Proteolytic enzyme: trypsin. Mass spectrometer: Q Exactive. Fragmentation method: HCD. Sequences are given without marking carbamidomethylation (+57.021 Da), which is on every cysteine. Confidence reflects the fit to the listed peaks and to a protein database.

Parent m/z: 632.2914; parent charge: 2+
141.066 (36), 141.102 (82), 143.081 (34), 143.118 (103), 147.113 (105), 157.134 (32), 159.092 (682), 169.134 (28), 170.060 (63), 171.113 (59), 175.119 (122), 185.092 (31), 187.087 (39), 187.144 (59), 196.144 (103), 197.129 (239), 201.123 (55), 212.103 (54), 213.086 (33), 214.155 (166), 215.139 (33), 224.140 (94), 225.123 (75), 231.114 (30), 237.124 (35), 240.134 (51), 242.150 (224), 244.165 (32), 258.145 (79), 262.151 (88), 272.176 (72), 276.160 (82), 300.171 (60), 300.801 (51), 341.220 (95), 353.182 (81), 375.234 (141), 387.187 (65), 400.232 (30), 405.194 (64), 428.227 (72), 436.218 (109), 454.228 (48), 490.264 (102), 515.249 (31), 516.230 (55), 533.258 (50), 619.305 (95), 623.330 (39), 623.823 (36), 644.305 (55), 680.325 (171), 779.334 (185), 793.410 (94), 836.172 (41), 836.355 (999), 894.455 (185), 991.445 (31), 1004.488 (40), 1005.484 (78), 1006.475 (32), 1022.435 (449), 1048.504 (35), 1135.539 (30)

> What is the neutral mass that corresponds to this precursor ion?
It comes to 1262.568 Da, via (m/z − 1.00728) × 2.

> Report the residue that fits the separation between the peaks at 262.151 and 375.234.
Delta = 113.083; match: leucine or isoleucine (L/I) (residue mass 113.084).

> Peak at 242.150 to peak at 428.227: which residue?
The separation is 186.077, consistent with tryptophan (W) at residue mass 186.079.

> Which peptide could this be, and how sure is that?
GALWGCEDISR
Confidence: almost certain

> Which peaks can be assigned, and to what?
[(836.355, "y7"), (159.092, "immonium W"), (1022.435, "y8"), (242.150, "b3"), (779.334, "y6"), (214.155, "a3"), (375.234, "y3"), (175.119, "y1"), (490.264, "y4"), (619.305, "y5"), (224.140, "b3-H2O"), (262.151, "y2"), (272.176, "internal LW-CO"), (428.227, "b4"), (300.171, "internal LW"), (201.123, "internal IS"), (400.232, "a4")]

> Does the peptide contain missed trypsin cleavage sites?
No, none.

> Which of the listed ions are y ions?
y1, y2, y3, y4, y5, y6, y7 and y8.

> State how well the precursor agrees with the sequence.
Calculated m/z: 632.2930; error: -2.5 ppm.